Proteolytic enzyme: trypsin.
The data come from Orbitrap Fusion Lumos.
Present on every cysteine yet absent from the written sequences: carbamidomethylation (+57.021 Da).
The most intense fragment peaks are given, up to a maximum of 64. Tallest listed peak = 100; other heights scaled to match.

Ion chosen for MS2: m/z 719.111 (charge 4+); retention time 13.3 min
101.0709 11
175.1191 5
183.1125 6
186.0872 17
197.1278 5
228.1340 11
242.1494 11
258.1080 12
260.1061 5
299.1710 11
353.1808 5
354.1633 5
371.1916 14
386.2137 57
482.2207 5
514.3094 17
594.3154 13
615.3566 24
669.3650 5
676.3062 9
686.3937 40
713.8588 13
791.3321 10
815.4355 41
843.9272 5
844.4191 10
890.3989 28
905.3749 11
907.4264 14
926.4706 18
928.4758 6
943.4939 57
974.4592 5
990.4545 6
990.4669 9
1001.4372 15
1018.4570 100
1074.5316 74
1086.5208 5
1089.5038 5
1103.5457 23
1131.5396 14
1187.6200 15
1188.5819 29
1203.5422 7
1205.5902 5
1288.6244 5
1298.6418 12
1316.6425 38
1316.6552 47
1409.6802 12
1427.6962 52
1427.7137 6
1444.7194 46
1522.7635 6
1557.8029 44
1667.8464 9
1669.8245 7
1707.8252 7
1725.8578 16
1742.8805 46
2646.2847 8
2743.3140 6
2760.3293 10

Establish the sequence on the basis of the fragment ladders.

For precursor m/z 719.111 and charge 4+: neutral mass 2872.415 Da.

The y series goes from the C-terminus, and its starting value is water plus a proton (19.018):
y1 175.1191: +156.1013 = R
y3 386.2137: +211.0946 = a gap consistent with N + P
y4 514.3094: +128.0957 = K
y5 615.3566: +101.0472 = T
y6 686.3937: +71.0371 = A
y7 815.4355: +129.0418 = E
y8 943.4939: +128.0584 = Q
y9 1074.5316: +131.0377 = M
y10 1187.6200: +113.0884 = L/I
y11 1316.6552: +129.0352 = E
y12 1444.7194: +128.0642 = Q
y13 1557.8029: +113.0835 = L/I
y15 1742.8805: +185.0776 = a gap consistent with A + N, or G + Q
y ion 2646.2847: +903.4042 = residues left unassigned
y ion 2760.3293: +114.0446 = N
Taking the last y ion from MH+ leaves 113.09 = L/I

b ladder as read from the N-terminus, with a proton (1.007) as the base:
b2 228.1340: +227.1267 = a gap consistent with A + R, or L/I + N, or Q + V
b ion 890.3989: +662.2649 = residues left unassigned
b ion 1018.4570: +128.0581 = Q
b ion 1131.5396: +113.0826 = L/I

That gives LN[gap 662.2649]QL[gap 185.0776]LQELMQEATK[gap 211.0946]R; these steps do not settle the rest. Mass does not tell L from I, so L stands for either.

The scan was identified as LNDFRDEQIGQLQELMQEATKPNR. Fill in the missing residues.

662.2649 = DFRDE (calculated 662.266)
185.0776 = GQ (calculated 185.080)
211.0946 = PN (calculated 211.096)
Calculated mass 2872.414 Da; observed 2872.415 Da.

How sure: very high, 99%
Peak annotations: 101.0709 -> immonium Q, 175.1191 -> y1, 186.0872 -> int. GQ, 228.1340 -> b2, 242.1494 -> int. QI, 258.1080 -> int. EQ, 260.1061 -> int. MQ, 299.1710 -> int. QIG, 353.1808 -> int. EQI-H2O, 371.1916 -> int. EQI, 386.2137 -> y3, 514.3094 -> y4, 594.3154 -> y10^2+, 615.3566 -> y5, 669.3650 -> y6-NH3, 686.3937 -> y6, 713.8588 -> y12-H2O^2+, 815.4355 -> y7, 844.4191 -> y21^3+, 890.3989 -> b7, 926.4706 -> y8-NH3, 943.4939 -> y8, 990.4669 -> a8, 1001.4372 -> b8-NH3, 1018.4570 -> b8, 1074.5316 -> y9, 1103.5457 -> a9, 1131.5396 -> b9, 1187.6200 -> y10, 1298.6418 -> y11-H2O, 1316.6552 -> y11, 1427.6962 -> y12-NH3, 1444.7194 -> y12, 1557.8029 -> y13, 1667.8464 -> y14-H2O, 1725.8578 -> y15-NH3, 1742.8805 -> y15, 2646.2847 -> y22, 2743.3140 -> y23-NH3, 2760.3293 -> y23